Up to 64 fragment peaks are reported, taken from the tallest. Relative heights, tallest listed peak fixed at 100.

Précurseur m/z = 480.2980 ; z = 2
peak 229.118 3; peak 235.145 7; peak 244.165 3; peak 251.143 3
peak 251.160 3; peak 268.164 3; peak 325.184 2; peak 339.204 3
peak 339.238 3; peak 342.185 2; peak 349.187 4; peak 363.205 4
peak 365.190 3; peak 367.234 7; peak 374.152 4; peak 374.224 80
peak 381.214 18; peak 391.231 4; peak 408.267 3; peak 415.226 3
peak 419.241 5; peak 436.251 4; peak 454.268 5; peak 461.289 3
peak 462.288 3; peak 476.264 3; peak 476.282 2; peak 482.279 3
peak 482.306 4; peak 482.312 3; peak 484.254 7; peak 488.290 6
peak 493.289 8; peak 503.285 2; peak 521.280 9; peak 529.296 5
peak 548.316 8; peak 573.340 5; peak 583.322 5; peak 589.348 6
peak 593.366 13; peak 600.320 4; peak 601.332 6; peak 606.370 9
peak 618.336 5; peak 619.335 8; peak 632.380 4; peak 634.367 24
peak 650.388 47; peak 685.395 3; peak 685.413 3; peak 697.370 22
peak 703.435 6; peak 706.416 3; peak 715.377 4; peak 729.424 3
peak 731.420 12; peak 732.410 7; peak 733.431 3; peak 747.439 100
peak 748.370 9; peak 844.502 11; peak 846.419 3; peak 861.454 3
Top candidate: LVPGLVSFK
How sure: 0.98
PTMs: none
Error: -3.9 ppm
Explained intensity: 51%
Backbone bonds with an ion: 4 of 8
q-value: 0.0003
Observed mass: 958.581 Da
Peak labels:
internal PGL: 268.164
a(4)+: 339.238
y(3)-H2O+: 363.205
b(4)+: 367.234
y(7)++: 374.224
y(3)+: 381.214
internal PGLVS: 454.268
y(5)+: 593.366
internal PGLVSF: 601.332
y(6)-H2O+: 632.380
y(6)+: 650.388
y(7)-H2O+: 729.424
y(7)+: 747.439

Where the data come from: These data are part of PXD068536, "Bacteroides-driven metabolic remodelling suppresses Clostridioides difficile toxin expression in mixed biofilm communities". The sample was prepared from Phocaeicola dorei CL02T00C15. The digesting enzyme was trypsin. Spectra were acquired on timsTOF Pro.